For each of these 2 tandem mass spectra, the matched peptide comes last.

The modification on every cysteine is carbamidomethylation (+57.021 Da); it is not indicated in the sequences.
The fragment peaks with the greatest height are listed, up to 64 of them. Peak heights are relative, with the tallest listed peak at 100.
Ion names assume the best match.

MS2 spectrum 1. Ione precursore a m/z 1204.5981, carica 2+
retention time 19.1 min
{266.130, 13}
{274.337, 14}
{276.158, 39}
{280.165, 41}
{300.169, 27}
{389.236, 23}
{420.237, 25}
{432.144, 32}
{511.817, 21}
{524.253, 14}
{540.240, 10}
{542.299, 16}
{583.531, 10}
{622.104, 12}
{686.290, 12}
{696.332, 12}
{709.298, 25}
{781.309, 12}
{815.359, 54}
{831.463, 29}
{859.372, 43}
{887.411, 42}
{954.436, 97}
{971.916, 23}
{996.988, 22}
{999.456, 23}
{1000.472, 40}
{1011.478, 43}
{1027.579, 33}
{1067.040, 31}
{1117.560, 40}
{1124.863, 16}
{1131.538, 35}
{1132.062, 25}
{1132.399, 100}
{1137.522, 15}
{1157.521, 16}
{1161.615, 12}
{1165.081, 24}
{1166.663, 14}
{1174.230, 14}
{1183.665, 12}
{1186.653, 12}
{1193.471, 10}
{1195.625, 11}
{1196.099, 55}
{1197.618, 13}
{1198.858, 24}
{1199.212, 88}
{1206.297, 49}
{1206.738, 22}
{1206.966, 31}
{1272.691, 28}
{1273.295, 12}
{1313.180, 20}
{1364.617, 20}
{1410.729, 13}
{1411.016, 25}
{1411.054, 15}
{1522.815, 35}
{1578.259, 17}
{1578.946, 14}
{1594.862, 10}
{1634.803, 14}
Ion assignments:
y2: 276.16
y3: 389.24
y7: 831.46
y9: 1027.58
y12: 1272.69
y14: 1522.82
b6: 815.36
b8: 999.46
b19++: 1067.04
b20++: 1131.54
b12-NH3: 1364.62
precursor-NH3++: 1196.10
Peptide candidates:
  LCQHFEALHSGTPVTNNLLEK [0.90]
Source protein: Sperm acrosome associated 9 (SPACA9, F6V308); Location: 79-99

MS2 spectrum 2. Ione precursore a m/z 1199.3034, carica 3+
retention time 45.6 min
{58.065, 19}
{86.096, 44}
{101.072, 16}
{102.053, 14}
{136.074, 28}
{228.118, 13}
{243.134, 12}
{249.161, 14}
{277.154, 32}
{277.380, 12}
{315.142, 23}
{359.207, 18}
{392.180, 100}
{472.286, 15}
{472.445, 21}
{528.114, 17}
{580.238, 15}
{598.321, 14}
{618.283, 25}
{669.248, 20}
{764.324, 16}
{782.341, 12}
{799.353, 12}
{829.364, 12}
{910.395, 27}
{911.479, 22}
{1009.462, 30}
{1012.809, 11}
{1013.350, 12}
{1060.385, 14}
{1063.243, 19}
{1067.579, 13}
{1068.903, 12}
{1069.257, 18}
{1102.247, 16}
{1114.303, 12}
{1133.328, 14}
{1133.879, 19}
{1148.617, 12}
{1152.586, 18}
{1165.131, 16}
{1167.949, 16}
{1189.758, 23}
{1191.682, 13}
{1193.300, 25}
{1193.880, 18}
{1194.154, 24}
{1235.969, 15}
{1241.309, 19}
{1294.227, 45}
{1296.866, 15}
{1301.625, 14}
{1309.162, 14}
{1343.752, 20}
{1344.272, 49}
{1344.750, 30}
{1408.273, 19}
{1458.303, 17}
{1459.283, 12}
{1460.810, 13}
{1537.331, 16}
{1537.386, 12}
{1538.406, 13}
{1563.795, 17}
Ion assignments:
y3: 359.21
y4: 472.29
y21++: 1194.15
y23++: 1294.23
y24++: 1343.75
y26++: 1458.30
y28++: 1537.33
y29+++: 1068.90
b2: 277.15
b3: 392.18
b5: 580.24
b7: 782.34
b8: 910.40
b9: 1009.46
b7-H2O: 764.32
a2: 249.16
precursor-H2O+++: 1193.30
immonium L/I: 86.10
immonium E: 102.05
immonium Y: 136.07
Peptide candidates:
  YLDMGTTQVSLATIESILMMTLELEKLVLPSR [0.90]
Source protein: LRRC37A/B like protein 1 C-terminal domain-containing protein (LOC100063851, A0A9L0T5T2); Location: 1244-1275

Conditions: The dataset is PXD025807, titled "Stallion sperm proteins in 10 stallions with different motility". The analysed material came from Equus caballus. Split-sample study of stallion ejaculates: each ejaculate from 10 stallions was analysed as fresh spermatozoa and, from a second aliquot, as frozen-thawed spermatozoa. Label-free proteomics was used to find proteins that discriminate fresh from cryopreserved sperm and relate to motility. Sample conditions: material: spermatozoa; method: reversed-phase UHPLC, positive ESI, Q-TOF, auto MS/MS, label-free. Proteins were subjected to digestion with trypsin. These are CID spectra.